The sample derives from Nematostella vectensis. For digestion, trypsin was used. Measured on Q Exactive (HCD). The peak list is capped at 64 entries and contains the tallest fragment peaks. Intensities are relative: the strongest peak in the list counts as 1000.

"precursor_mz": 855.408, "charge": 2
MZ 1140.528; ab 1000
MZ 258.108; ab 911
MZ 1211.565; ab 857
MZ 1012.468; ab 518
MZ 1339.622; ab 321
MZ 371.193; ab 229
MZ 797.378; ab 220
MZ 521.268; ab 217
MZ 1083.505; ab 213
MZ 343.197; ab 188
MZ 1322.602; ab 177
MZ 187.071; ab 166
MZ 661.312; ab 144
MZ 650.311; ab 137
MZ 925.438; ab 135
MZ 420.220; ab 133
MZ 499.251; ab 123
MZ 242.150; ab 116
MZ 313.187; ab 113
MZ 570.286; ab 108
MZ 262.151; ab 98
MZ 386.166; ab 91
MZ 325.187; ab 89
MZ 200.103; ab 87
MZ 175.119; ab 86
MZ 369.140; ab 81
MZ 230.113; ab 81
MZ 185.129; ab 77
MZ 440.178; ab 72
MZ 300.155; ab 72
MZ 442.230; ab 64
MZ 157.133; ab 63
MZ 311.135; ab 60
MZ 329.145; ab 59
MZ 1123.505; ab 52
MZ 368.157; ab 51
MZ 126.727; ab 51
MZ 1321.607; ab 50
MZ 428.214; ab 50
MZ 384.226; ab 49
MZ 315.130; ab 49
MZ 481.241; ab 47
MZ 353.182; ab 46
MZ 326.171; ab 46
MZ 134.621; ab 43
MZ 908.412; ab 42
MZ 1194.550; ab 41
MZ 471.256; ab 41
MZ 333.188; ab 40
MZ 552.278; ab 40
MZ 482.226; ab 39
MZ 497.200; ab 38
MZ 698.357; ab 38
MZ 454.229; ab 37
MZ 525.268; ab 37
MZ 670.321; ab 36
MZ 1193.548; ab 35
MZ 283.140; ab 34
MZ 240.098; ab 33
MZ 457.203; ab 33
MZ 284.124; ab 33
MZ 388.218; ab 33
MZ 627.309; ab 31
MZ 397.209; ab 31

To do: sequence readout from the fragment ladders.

Given a precursor m/z of 855.408 and a charge of 2+, the neutral mass equals 1708.801 Da.

y ions in order from the C-terminus, measured from water plus a proton (19.018):
y1 175.119: +156.101 = R
y2 262.151: +87.032 = S
y3 333.188: +71.037 = A
y4 420.220: +87.032 = S
y5 521.268: +101.048 = T
y6 650.311: +129.043 = E
y7 797.378: +147.067 = F
y8 925.438: +128.060 = Q
y9 1012.468: +87.030 = S
y10 1083.505: +71.037 = A
y11 1140.528: +57.023 = G
y12 1211.565: +71.037 = A
y13 1339.622: +128.057 = Q
From the end of the y ladder to the whole peptide (MH+): 370.19 = an open gap

The b series is read from the N-terminus and starts from a proton (1.007):
b 187.071: +186.064 = possibly W, or A + D, or E + G (order not shown)
b 258.108: +71.037 = A
b 371.193: +113.085 = L/I
b 499.251: +128.058 = Q
b 570.286: +71.035 = A
b 627.309: +57.023 = G

From these steps alone: [186.064 Da]ALQAGASQFETSASR. L = Leu or Ile.

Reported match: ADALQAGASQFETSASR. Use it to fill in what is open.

186.064 = AD (calculated 186.064)
Total: 1708.802 Da calculated, 1708.801 Da from the precursor.

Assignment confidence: confident, 99%
Explained peaks:
175.119 → y1
262.151 → y2
333.188 → y3
420.220 → y4
521.268 → y5
650.311 → y6
797.378 → y7
925.438 → y8
1012.468 → y9
1083.505 → y10
1140.528 → y11
1211.565 → y12
1339.622 → y13
670.321 → y13²⁺
187.071 → b2
258.108 → b3
371.193 → b4
499.251 → b5
570.286 → b6
627.309 → b7
908.412 → y8-NH3
1123.505 → y11-NH3
1193.548 → y12-H2O
1321.607 → y13-H2O
1322.602 → y13-NH3
661.312 → y13-H2O²⁺
240.098 → b3-H2O
353.182 → b4-H2O
481.241 → b5-H2O
482.226 → b5-NH3
552.278 → b6-H2O
230.113 → a3
343.197 → a4
471.256 → a5
157.133 → int AL-CO
185.129 → int AL
200.103 → int QA
242.150 → int LQ
300.155 → int DAL
313.187 → int ALQ
384.226 → int ALQA
428.214 → int DALQ
1194.550 → y12-H2O 13C